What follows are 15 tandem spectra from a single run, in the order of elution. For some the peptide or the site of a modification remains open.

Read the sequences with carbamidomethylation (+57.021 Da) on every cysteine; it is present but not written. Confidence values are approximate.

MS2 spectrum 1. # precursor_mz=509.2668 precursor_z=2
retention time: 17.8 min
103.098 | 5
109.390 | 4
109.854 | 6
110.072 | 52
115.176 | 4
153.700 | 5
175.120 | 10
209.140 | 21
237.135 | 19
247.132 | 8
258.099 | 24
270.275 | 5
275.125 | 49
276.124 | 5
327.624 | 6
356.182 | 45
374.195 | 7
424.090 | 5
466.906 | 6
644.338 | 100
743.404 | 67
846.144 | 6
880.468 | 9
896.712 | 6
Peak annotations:
175.12  y1 +R
644.34  y6
743.40  y7 +V
880.47  y8 +H
275.13  b2 +HH
374.20  b3 +V
356.18  b3-H2O
247.13  a2
209.14  int HV-CO
237.14  int HV
110.07  immonium H
Candidates: {"HHVPSGVER": "probable"}
Formula: C43H68N16O13; Calculated monoisotopic mass: 1016.5152 Da; Precursor error: +3.8 ppm; Order not shown by the fragments: P4-E8

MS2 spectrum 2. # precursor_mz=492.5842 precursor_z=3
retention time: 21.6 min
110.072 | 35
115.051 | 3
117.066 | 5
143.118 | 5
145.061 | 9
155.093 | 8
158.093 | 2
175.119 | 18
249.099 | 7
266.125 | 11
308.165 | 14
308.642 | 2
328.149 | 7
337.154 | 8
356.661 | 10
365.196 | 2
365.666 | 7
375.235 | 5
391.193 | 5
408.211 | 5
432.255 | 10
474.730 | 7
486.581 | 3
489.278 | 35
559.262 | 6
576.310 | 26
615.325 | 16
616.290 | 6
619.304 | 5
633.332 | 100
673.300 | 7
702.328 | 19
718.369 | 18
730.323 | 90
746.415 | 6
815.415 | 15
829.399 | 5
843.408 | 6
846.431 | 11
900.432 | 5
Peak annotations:
175.12  y1 +R
576.31  y6
633.33  y7 +G
746.42  y8 +L
730.32  b6
365.67  b6++
843.41  b7 +L
900.43  b8 +G
158.09  y1-NH3
615.33  y7-H2O
308.17  y7-H2O++
365.20  y8-NH3++
356.66  b6-H2O++
702.33  a6
815.42  a7
486.58  precursor-H2O+++
117.07  int SG-CO
145.06  int SG
110.07  immonium H
Candidates: {"DAYHRSLGVSGASR": "probable"}
Formula: C61H98N22O21; Calculated monoisotopic mass: 1474.7277 Da; Precursor error: +2.1 ppm; Order not shown by the fragments: D1-S6, V9-S13

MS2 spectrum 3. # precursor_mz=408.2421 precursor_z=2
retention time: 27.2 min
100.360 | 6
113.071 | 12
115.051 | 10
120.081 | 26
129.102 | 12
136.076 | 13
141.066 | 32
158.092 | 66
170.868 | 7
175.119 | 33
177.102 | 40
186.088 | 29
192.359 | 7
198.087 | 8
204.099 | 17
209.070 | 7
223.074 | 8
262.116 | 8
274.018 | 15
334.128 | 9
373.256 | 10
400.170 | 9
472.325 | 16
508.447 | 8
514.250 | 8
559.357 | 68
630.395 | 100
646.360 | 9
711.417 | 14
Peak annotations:
175.12  y1 +R
373.26  y3 +VV
472.33  y4 +V
559.36  y5 +S
630.40  y6 +A
186.09  b2 +NA
158.09  a2
Candidates: {"NAASVVVR": "probable"}
Formula: C34H62N12O11; Calculated monoisotopic mass: 814.4661 Da; Precursor error: +4.3 ppm; Order not shown by the fragments: N1-A2

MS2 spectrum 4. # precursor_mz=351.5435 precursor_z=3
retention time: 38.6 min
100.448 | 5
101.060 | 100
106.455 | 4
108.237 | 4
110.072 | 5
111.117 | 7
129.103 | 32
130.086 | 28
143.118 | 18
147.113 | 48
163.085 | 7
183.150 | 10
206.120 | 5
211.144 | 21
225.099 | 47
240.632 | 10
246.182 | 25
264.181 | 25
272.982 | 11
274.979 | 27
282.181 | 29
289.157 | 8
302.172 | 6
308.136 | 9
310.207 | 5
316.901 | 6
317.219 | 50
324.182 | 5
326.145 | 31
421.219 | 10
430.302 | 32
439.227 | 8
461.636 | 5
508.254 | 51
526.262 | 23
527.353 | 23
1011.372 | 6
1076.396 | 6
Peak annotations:
147.11  y1 +K
246.18  y2 +V
317.22  y3 +A
430.30  y4 +L
527.35  y5 +P
264.18  y5++
225.10  b2 +SH
326.15  b3 +T
439.23  b4 +L
526.26  b5 +S
129.10  y1-H2O
130.09  y1-NH3
308.14  b3-H2O
421.22  b4-H2O
508.25  b5-H2O
183.15  int PL-CO
211.14  int PL
282.18  int PLA
302.17  int TLS
110.07  immonium H
Candidates: {"SHTLSPLAVK": "secure"}
Formula: C47H81N13O14; Calculated monoisotopic mass: 1051.6026 Da; Precursor error: +5.8 ppm; Order not shown by the fragments: S1-H2

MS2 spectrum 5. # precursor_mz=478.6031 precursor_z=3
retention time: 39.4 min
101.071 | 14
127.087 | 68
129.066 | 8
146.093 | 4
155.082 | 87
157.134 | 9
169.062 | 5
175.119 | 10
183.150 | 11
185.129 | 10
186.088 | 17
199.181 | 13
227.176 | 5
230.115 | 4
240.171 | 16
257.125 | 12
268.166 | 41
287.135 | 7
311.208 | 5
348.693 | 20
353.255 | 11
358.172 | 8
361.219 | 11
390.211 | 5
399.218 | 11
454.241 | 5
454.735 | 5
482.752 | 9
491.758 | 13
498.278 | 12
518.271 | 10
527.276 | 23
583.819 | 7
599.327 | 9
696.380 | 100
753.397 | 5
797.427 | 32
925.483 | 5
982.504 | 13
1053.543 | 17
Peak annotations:
175.12  y1 +R
361.22  y3 +SV
498.28  y4 +H
599.33  y5 +T
696.38  y6 +P
348.69  y6++
797.43  y7 +T
399.22  y7++
925.48  y8 +Q
982.50  y9 +G
491.76  y9++
1053.54  y10 +A
527.28  y10++
583.82  y11++ +I
155.08  b2 +GP
268.17  b3 +L
390.21  y7-H2O++
454.24  y8-H2O++
454.74  y8-NH3++
482.75  y9-H2O++
518.27  y10-H2O++
127.09  a2
240.17  a3
129.07  int AG
157.13  int IA-CO
185.13  int IA
186.09  int GQ
199.18  int LI-CO
227.18  int LI
230.12  int QT
257.13  int AGQ
287.14  int GQT
358.17  int AGQT
101.07  immonium Q
Candidates: {"GPLIAGQTPTHSVR": "secure"}
Formula: C62H104N20O19; Calculated monoisotopic mass: 1432.7787 Da; Precursor error: +6.1 ppm; Order not shown by the fragments: G1-P2, S12-V13

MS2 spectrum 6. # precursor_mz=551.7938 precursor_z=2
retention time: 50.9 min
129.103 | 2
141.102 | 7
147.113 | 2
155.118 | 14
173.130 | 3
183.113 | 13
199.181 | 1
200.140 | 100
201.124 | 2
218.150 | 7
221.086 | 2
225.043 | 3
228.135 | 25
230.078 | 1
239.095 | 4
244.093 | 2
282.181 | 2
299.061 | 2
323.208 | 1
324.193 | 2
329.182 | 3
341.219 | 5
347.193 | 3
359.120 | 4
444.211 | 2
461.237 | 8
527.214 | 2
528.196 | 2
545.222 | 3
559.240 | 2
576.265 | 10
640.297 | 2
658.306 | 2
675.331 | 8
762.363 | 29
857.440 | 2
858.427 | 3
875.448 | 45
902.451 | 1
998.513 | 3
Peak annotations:
147.11  y1 +K
218.15  y2 +A
347.19  y3 +E
461.24  y4 +N
576.27  y5 +D
675.33  y6 +V
762.36  y7 +S
875.45  y8 +L
228.14  b2 +NI
341.22  b3 +L
129.10  y1-H2O
201.12  y2-NH3
329.18  y3-H2O
444.21  y4-NH3
559.24  y5-NH3
658.31  y6-NH3
857.44  y8-H2O
858.43  y8-NH3
323.21  b3-H2O
324.19  b3-NH3
200.14  a2
230.08  int DN
244.09  int NE
359.12  int DNE
Candidates: {"NILSVDNEAK": "secure"}
Formula: C46H79N13O18; Calculated monoisotopic mass: 1101.5666 Da; Precursor error: +5.8 ppm; Order not shown by the fragments: N1-I2

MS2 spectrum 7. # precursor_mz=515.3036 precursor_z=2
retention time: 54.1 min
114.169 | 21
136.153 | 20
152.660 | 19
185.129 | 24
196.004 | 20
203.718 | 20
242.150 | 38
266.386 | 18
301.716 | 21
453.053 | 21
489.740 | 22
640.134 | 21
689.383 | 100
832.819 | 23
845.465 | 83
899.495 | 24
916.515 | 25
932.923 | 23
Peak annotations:
689.38  y7
845.47  y9 +GV
916.52  y10 +A
185.13  b2 +IA
242.15  b3 +G
Candidates: {"IAGVGAALTEK": "probable"}
Formula: C45H80N12O15; Calculated monoisotopic mass: 1028.5866 Da; Precursor error: +5.9 ppm; Order not shown by the fragments: G5-K11

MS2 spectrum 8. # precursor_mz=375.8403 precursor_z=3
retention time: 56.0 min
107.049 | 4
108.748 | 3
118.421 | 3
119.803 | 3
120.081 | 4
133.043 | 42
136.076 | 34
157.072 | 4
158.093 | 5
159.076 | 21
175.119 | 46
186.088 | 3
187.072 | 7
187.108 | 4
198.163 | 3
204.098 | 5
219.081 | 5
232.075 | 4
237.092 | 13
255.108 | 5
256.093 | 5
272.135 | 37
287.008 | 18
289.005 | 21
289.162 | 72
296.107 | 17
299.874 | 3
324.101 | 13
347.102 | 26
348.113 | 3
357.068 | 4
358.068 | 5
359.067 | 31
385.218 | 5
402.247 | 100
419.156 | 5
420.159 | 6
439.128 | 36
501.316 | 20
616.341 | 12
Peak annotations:
175.12  y1 +R
289.16  y2 +N
402.25  y3 +I
501.32  y4 +V
616.34  y5 +D
187.07  b2 +DA
347.10  b3 +C
158.09  y1-NH3
272.14  y2-NH3
385.22  y3-NH3
159.08  a2
232.08  int AC
296.11  int CY-CO
324.10  int CY
439.13  int CYD
133.04  immonium C(cam)
136.08  immonium Y
Candidates: {"DACYDVINR": "secure"}
Formula: C46H72N14O17S; Calculated monoisotopic mass: 1124.4921 Da; Precursor error: +6.2 ppm; Order not shown by the fragments: D1-A2

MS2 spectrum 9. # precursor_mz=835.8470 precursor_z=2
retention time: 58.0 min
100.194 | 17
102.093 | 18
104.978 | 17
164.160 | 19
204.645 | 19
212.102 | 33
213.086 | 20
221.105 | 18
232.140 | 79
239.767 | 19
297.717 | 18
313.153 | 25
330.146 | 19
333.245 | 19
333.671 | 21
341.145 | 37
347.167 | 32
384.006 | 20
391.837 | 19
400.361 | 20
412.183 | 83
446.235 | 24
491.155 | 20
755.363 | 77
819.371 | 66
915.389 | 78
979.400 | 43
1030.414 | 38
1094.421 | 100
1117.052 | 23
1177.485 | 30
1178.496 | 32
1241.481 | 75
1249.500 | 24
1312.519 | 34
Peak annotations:
232.14  y2 +GR
347.17  y3 +D
446.24  y4 +V
819.37  y7 +PEM(+15.99)
979.40  y8 +C
1094.42  y9 +D
1241.48  y10 +F
1312.52  y11 +A
330.15  y3-NH3
755.36  y7-CH4SO
1177.49  y10-CH4SO
212.10  b3-H2O
341.15  b4-H2O
412.18  b5-H2O
1178.50  y10-CH4SO isotope
Candidates: {"AGTEAFDCPEM(+15.99)VDGR": "probable"}
Formula: C67H103N19O27S2; Calculated monoisotopic mass: 1669.6712 Da; Precursor error: +4.9 ppm; Order not shown by the fragments: A1-E4, P9-M11, G14-R15

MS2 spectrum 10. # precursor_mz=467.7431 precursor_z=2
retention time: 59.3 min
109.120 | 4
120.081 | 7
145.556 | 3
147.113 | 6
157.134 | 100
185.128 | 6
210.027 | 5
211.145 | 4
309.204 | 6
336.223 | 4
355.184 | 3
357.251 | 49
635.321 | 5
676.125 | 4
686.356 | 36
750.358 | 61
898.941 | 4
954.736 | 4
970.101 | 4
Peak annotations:
147.11  y1 +K
357.25  y3 +PL
635.32  y5 +MM(+15.99)
750.36  y6 +D
185.13  b2 +AI
686.36  y6-CH4SO
157.13  a2
211.15  int PL
Candidates: {"AIDMM(+15.99)PLK": "uncertain", "AIDM(+15.99)MPLK": "uncertain"}

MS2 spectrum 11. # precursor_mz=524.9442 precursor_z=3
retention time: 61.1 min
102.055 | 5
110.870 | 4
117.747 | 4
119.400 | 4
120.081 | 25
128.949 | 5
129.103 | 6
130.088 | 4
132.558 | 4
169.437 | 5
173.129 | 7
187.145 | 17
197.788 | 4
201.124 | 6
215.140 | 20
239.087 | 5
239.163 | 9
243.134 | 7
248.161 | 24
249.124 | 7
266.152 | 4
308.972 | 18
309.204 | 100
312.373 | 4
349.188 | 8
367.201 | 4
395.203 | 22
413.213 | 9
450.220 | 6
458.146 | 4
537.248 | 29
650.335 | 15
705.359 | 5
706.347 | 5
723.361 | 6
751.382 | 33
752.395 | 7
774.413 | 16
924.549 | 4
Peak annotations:
248.16  y2 +TK
450.22  y4 +SD
537.25  y5 +S
650.34  y6 +L
751.38  y7 +T
243.13  b2 +IE
723.36  b7
129.10  y1-H2O
130.09  y1-NH3
705.36  b7-H2O
706.35  b7-NH3
215.14  a2
266.15  int PPA
102.06  immonium E
Candidates: {"IENPPATVTLSSDTK": "secure"}
Formula: C67H113N17O26; Calculated monoisotopic mass: 1571.8043 Da; Precursor error: +4.1 ppm; Order not shown by the fragments: I1-E2, N3-T7, S12-D13, T14-K15

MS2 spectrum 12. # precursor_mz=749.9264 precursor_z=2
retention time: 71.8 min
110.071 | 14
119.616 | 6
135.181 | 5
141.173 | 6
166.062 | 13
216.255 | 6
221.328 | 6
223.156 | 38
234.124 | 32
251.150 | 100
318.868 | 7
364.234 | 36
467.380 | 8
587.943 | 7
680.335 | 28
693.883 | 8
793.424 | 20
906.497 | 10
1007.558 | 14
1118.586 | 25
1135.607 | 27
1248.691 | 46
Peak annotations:
680.34  y7
793.42  y8 +I
906.50  y9 +L
1007.56  y10 +T
1135.61  y11 +Q
1248.69  y12 +I
251.15  b2 +LH
364.23  b3 +I
1118.59  y11-NH3
223.16  a2
110.07  immonium H
Candidates: {"LHIQTLIGQGGYAK": "probable"}
Formula: C68H111N19O19; Calculated monoisotopic mass: 1497.8304 Da; Precursor error: +5.3 ppm; Order not shown by the fragments: L1-H2, G8-K14

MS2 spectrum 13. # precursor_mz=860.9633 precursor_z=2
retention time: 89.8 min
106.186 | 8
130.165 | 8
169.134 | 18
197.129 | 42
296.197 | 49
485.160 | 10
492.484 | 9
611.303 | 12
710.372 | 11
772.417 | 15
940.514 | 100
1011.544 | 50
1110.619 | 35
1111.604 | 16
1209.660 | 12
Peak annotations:
772.42  y8
940.51  y10 +PA
1011.54  y11 +A
1110.62  y12 +V
1209.66  y13 +V
611.30  b6
710.37  b7 +V
169.13  int PV-CO
197.13  int PV
296.20  int PVV
Candidates: {"DAEPVVVAPAPVVDAGSK": "probable"}
Formula: C76H125N19O26; Calculated monoisotopic mass: 1719.9043 Da; Precursor error: +4.5 ppm; Order not shown by the fragments: D1-V5, P9-A10, P11-K18

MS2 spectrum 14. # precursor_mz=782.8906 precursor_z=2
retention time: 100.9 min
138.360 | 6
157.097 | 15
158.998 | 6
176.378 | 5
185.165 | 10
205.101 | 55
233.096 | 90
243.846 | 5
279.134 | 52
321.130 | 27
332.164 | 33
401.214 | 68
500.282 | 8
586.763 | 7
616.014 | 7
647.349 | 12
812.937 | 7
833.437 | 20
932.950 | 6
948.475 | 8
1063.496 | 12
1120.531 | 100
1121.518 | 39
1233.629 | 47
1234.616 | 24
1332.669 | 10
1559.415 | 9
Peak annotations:
401.21  y3 +PER
500.28  y4 +V
647.35  y5 +F
833.44  y7 +SV
948.48  y8 +D
1063.50  y9 +D
1120.53  y10 +G
1233.63  y11 +L
1332.67  y12 +V
233.10  b2 +TM
332.16  b3 +V
205.10  a2
Candidates: {"TMVLGDDSVFVPER": "secure"}
Formula: C68H109N17O23S; Calculated monoisotopic mass: 1563.7603 Da; Precursor error: +4.1 ppm; Order not shown by the fragments: T1-M2, S8-V9, P12-R14

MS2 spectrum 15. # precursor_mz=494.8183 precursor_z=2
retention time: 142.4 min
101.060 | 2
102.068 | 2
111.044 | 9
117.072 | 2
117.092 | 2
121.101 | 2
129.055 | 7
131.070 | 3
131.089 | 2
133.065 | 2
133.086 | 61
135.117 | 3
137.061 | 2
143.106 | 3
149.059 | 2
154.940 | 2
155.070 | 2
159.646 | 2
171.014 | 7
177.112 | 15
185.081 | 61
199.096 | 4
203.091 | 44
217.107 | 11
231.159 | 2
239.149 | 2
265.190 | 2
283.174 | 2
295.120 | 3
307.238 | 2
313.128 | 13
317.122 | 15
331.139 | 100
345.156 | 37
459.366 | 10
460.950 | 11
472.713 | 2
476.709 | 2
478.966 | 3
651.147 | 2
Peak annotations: no ion series assigned
Candidates: unassigned

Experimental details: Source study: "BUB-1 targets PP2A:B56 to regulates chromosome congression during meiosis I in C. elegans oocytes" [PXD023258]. The biological source of the sample is Caenorhabditis elegans. GFP-nanobody immunoprecipitation of GFP::BUB-1 from embryo lysate; SDS-PAGE, in-gel DTT/IAA reduction-alkylation and trypsin digestion; Zr-IMAC phosphopeptide enrichment; nanoLC C18 on Q Exactive Plus, DDA top 15; Mascot search. The sample: material: embryo extract; genotype: endogenous GFP-tagged BUB-1; treatment: GFP nanobody pull-down. Digest: trypsin. The spectra were recorded on Q Exactive Plus.